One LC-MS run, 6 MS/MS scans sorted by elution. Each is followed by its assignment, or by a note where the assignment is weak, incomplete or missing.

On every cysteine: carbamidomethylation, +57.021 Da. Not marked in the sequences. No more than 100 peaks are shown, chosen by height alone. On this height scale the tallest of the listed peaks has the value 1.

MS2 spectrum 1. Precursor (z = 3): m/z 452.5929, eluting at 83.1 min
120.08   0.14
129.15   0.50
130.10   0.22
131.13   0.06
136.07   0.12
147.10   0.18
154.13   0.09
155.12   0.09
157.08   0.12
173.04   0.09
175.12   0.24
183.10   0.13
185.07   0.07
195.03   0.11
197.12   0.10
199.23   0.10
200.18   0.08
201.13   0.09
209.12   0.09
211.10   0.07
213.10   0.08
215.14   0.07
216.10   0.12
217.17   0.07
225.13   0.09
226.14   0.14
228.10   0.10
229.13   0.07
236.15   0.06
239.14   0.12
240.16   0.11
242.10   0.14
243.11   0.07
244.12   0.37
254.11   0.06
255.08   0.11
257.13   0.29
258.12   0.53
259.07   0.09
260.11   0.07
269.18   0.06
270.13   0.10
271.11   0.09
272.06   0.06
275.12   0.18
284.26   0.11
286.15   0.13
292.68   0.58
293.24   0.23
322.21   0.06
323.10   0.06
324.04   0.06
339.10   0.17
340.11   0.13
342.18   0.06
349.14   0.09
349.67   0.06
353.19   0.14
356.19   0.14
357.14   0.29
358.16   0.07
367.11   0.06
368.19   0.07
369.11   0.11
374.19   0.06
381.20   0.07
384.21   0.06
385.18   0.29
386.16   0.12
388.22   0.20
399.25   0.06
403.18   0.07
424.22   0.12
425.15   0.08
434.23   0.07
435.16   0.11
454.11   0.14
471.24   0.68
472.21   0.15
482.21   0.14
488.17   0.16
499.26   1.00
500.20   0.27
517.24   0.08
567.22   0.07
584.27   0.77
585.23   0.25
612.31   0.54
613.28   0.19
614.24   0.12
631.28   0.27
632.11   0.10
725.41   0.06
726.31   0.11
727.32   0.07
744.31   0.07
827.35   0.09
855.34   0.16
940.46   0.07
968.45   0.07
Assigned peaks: 147.10 (y1+), 275.12 (y2+), 388.22 (y3+), 517.24 (y4+), 631.28 (y5+), 744.31 (y6+), 385.18 (b3+), 499.26 (b4+), 612.31 (b5+), 725.41 (b6+), 968.45 (b8+), 129.15 (y1-H2O+), 257.13 (y2-H2O+), 258.12 (y2-NH3+), 211.10 (b2-H2O+), 367.11 (b3-H2O+), 368.19 (b3-NH3+), 482.21 (b4-NH3+), 201.13 (a2+), 357.14 (a3+), 471.24 (a4+), 613.28 (b5+ isotope), 632.11 (y5+ isotope)
First choice: IDRNILNELQK (confident)
Modified residues: none
Intensity explained: 38%
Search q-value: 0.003

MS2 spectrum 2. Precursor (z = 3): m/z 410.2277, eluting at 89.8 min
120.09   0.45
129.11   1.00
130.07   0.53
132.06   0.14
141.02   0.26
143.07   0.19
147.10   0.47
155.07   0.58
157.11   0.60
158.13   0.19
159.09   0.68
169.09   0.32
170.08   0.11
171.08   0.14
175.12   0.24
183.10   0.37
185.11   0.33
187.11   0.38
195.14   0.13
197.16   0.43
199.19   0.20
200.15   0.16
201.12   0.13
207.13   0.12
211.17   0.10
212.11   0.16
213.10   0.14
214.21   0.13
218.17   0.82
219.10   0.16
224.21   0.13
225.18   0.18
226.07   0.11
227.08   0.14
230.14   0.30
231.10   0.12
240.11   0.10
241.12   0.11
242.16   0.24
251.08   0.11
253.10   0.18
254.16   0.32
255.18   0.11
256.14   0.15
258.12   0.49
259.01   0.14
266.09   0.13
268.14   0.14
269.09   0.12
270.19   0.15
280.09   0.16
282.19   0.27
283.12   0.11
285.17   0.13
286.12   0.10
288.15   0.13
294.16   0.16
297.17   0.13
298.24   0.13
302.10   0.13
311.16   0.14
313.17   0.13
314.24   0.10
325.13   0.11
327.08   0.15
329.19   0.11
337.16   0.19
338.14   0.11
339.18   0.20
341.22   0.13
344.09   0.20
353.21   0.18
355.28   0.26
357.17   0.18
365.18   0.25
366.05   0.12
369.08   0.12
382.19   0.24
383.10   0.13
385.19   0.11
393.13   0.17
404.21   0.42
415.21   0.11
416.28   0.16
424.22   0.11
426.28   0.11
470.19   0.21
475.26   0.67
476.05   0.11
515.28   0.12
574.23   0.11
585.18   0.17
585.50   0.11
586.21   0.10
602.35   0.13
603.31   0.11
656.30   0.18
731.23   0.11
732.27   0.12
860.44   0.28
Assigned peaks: none
First choice: not identified

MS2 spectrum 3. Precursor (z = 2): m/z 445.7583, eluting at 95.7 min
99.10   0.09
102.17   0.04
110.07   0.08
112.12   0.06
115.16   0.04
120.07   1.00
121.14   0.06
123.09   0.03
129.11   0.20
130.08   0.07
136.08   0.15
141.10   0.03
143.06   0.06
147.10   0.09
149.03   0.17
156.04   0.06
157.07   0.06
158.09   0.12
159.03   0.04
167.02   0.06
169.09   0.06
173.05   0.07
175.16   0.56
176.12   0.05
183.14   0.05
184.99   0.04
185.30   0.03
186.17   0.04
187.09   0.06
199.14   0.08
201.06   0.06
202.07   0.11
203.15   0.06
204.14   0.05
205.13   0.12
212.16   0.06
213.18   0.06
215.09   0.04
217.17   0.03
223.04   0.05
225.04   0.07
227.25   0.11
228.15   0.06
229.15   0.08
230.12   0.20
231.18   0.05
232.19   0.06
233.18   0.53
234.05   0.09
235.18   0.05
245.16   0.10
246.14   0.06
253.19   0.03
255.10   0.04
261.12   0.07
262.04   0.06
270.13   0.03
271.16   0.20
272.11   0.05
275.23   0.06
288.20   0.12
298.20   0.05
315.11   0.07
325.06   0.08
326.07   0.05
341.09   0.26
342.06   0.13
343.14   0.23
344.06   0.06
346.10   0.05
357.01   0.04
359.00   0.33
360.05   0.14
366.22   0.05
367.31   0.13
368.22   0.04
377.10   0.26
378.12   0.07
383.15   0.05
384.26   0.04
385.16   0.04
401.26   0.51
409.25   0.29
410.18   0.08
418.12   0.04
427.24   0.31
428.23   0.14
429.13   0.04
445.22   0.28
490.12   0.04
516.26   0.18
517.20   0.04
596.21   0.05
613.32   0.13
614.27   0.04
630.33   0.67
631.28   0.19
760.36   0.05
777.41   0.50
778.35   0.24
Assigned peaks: 175.16 (y1+), 288.20 (y2+), 401.26 (y3+), 516.26 (y4+), 630.33 (y5+), 777.41 (y6+), 261.12 (b2+), 490.12 (b4+), 157.07 (y1-H2O+), 158.09 (y1-NH3+), 270.13 (y2-H2O+), 271.16 (y2-NH3+), 613.32 (y5-NH3+), 760.36 (y6-NH3+), 233.18 (a2+), 120.07 (immonium F), 517.20 (y4+ isotope), 614.27 (y5-NH3+ isotope), 631.28 (y5+ isotope), 778.35 (y6+ isotope)
First choice: IFNDLLR (fairly confident)
Modified residues: none
Intensity explained: 43%
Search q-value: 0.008

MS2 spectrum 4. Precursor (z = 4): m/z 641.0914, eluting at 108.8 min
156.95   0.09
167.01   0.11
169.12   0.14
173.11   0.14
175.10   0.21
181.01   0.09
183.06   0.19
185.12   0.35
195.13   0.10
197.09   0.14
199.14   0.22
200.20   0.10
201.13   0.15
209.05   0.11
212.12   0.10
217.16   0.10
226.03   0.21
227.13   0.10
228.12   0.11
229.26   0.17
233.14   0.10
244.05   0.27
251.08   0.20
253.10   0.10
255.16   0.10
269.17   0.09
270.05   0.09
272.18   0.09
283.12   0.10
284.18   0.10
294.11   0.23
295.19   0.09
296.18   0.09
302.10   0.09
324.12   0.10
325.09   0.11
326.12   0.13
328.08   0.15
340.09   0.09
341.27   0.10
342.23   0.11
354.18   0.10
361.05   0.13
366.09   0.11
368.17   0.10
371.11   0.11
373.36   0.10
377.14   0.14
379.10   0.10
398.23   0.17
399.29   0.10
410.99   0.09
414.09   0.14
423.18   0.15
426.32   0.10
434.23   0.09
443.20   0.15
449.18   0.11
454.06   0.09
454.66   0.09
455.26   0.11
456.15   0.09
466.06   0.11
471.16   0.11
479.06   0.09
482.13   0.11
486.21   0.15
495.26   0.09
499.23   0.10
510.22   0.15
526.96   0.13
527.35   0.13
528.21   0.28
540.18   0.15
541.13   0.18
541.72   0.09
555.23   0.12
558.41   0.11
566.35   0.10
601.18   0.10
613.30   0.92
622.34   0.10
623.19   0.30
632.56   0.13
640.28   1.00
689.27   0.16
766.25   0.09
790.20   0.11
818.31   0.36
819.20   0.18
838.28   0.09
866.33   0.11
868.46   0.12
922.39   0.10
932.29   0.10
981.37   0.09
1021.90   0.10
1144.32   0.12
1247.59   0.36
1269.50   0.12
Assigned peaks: none
First choice: unknown

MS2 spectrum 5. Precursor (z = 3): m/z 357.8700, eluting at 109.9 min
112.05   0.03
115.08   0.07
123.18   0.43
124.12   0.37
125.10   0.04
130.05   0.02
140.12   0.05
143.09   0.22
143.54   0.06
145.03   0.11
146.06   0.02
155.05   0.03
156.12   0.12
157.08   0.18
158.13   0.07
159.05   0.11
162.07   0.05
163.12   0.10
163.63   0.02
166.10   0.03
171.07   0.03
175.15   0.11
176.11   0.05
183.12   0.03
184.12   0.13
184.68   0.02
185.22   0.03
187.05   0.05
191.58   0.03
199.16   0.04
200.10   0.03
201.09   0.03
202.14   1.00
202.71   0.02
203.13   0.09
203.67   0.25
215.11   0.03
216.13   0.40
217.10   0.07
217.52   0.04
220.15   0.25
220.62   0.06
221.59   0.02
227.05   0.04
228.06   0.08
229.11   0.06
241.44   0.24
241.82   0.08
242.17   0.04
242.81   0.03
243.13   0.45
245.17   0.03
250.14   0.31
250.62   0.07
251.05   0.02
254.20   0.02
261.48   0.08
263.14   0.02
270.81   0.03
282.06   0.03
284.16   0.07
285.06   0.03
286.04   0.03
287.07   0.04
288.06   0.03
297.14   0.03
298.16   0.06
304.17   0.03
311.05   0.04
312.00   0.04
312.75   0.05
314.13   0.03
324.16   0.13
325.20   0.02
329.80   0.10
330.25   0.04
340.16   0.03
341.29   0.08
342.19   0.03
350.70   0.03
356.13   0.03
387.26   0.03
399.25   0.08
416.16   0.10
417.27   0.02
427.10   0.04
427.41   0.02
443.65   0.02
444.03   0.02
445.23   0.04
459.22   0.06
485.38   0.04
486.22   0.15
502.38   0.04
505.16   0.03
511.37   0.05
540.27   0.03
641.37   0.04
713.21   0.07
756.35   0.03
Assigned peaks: none
First choice: none found

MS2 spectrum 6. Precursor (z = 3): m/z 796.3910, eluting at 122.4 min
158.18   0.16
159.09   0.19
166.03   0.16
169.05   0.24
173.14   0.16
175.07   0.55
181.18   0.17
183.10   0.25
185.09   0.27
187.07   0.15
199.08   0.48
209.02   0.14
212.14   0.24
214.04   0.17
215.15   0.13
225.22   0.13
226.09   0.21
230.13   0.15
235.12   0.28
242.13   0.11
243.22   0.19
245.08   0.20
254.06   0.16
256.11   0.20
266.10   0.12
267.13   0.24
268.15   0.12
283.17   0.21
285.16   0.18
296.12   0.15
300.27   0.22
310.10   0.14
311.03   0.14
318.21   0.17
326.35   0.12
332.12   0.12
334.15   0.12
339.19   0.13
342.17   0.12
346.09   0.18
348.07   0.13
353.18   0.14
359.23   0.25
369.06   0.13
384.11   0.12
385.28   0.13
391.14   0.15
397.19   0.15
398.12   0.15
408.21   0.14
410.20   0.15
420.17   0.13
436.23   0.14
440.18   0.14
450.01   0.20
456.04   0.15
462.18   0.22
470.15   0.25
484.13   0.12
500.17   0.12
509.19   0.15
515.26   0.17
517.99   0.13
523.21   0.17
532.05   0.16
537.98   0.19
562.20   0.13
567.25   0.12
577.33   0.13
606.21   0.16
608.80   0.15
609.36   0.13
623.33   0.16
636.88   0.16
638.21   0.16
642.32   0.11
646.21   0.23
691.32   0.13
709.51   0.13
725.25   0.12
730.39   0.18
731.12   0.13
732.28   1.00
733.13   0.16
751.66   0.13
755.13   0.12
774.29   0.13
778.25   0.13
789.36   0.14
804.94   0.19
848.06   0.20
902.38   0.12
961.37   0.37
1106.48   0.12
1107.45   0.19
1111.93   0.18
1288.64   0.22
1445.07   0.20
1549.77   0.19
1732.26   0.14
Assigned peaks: none
First choice: unassigned

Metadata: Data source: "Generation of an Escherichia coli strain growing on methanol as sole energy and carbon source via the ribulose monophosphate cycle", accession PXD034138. The origin of the sample is Escherichia coli. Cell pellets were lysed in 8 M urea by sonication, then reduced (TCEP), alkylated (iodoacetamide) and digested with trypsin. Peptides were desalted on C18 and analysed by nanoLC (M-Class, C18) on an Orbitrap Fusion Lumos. Experimental condition: material: cells. The enzyme used for digestion was trypsin. These spectra were measured on Orbitrap Fusion Lumos. Expect fragment mass errors of up to 0.5 m/z.